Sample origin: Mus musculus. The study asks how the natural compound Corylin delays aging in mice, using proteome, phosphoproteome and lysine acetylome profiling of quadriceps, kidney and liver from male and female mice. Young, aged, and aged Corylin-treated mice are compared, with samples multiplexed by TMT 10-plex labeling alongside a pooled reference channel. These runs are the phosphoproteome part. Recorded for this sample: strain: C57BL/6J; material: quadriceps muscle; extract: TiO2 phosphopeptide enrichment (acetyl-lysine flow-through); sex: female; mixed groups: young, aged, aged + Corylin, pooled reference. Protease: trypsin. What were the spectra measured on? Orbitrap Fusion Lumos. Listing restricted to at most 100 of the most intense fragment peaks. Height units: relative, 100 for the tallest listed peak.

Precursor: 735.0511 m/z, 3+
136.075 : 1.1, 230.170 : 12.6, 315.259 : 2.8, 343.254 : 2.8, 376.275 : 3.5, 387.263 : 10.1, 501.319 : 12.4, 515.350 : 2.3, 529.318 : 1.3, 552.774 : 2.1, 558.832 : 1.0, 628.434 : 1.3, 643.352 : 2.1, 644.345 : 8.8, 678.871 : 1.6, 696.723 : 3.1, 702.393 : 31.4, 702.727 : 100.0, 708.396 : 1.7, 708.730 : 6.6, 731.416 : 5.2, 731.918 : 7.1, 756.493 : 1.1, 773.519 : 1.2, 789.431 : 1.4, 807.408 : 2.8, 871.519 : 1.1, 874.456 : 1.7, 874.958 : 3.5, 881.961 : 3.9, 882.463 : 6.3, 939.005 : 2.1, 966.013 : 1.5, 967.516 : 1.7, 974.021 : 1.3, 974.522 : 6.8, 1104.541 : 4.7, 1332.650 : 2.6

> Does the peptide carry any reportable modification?
Yes, the peptide carries a TMT 6/10/11-plex tag on the N-terminus, phosphorylation on S7 and a TMT 6/10/11-plex tag on K14.

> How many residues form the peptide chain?
It contains 14 residues.

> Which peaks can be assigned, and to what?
[(376.275, "y1"), (773.519, "y4"), (387.263, "y4^2+"), (501.319, "y6^2+"), (558.832, "y7^2+"), (343.254, "b1"), (529.318, "b3"), (644.345, "b4"), (807.408, "b5"), (515.350, "y2-NH3"), (628.434, "y3-NH3"), (756.493, "y4-NH3"), (871.519, "y5-NH3"), (731.416, "y10-H3PO4^2+"), (881.961, "y13-H3PO4^2+"), (1104.541, "b8-H3PO4"), (1332.650, "b10-H3PO4"), (315.259, "a1"), (702.393, "p-H3PO4^3+"), (136.075, "immonium Y"), (230.170, "tag ion"), (731.918, "y10-H3PO4^2+ 13C"), (882.463, "y13-H3PO4^2+ 13C")]

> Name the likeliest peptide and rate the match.
1. (tmt)-IGEDYIS(ph)DLDQLRK(tmt): 0.99

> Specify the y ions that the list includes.
y1, y4, y6 and y7.

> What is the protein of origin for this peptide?
Glycogen phosphorylase, muscle form (Pygm, Q9WUB3), residues 508 to 521.

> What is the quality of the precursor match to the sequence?
We calculate m/z 735.0519, so the error is -1.1 ppm.